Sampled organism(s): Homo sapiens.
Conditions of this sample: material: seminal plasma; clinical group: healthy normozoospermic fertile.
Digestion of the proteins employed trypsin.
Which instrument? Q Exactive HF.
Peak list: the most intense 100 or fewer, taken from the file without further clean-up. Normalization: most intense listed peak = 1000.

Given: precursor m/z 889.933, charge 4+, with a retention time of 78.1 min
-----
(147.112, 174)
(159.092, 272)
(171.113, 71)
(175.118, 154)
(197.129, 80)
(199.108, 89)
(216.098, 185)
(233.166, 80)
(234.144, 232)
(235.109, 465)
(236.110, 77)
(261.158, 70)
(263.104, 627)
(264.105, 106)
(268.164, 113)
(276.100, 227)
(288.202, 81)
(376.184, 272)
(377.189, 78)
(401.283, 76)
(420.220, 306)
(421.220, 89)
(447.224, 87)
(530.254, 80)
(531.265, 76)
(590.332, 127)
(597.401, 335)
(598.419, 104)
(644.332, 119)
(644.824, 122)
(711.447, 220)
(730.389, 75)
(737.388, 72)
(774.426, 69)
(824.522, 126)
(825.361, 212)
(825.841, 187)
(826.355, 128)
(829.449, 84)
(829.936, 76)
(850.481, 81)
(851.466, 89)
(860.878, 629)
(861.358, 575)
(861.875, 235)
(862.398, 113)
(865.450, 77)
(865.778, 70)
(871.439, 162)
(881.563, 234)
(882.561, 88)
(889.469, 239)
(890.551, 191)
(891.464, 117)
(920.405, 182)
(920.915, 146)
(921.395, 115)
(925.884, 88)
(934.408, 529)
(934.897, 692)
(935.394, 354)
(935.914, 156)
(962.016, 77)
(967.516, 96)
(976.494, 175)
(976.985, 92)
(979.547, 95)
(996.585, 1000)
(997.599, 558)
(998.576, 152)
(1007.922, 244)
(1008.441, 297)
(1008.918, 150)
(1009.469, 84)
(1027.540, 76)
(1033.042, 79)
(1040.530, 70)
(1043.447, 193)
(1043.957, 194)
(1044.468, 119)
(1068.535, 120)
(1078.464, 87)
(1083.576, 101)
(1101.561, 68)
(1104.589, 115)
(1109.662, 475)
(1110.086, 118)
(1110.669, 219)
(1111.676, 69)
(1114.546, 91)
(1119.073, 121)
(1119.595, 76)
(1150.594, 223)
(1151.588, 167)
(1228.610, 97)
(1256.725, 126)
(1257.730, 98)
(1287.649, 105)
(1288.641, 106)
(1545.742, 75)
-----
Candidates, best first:
1. TPAAEHAFEHWQEDAFFASQFLN[Deamidated]GLNPVLIR, probability 0.99
Mods: deamidation on N23; Molecular formula: C165H234N42O47; Calculated mass: 3555.7212 Da; Bonds covered: 16 of 30; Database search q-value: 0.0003
Peak annotations:
Imm-W: 159.092
a2: 171.113
y1: 175.118
b2: 199.108
y2: 288.202
int FLN[Deamidated]: 376.184
int FLN[Deamidated] iso1: 377.189
y3: 401.283
y5: 597.401
y6: 711.447
y7: 824.522
b14²⁺: 825.361
b15²⁺: 860.878
y8: 881.563
y8 iso1: 882.561
b16-NH3²⁺: 925.884
b16²⁺: 934.408
y9-NH3: 979.547
y9: 996.585
b17²⁺: 1007.922
b18²⁺: 1043.447
b18²⁺ iso1: 1043.957
y10: 1109.662
y10 iso1: 1110.669
y10 iso2: 1111.676
y11: 1256.725
y11 iso1: 1257.730